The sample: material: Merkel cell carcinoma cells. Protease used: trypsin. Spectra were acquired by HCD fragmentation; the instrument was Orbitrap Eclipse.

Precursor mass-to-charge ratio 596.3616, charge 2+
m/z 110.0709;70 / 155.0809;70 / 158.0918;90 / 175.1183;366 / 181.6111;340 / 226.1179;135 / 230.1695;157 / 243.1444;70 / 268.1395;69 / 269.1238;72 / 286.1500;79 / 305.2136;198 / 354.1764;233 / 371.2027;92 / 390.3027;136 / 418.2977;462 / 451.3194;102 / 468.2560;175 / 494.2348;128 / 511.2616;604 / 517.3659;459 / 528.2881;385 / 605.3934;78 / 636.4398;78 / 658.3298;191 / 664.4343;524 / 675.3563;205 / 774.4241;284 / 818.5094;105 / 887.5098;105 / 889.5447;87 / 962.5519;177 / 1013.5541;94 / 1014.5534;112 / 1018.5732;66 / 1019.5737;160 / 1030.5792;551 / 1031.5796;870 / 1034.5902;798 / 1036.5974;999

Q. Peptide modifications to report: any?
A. Yes. The peptide carries the following: a TMTpro tag on the N-terminus.

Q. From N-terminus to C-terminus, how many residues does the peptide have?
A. It contains 8 residues.

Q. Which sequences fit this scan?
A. [+304.2071]-LVFPGAQR (prob. 99%)

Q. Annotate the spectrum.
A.
| m/z | ion |
|---|---|
| 155.0809 | int PG |
| 158.0918 | y1-NH3 |
| 175.1183 | y1 |
| 226.1179 | int PGA |
| 286.1500 | y2-NH3 |
| 305.2136 | tag ion |
| 354.1764 | int PGAQ |
| 390.3027 | a1 |
| 418.2977 | b1 |
| 511.2616 | y5-NH3 |
| 517.3659 | b2 |
| 528.2881 | y5 |
| 636.4398 | a3 |
| 658.3298 | y6-NH3 |
| 664.4343 | b3 |
| 675.3563 | y6 |
| 774.4241 | y7 |
| 818.5094 | b5 |
| 889.5447 | b6 |

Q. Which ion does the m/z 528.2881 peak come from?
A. Ion y5 is the peak at m/z 528.2881: the last 5 residues (PGAQR), charge 1+.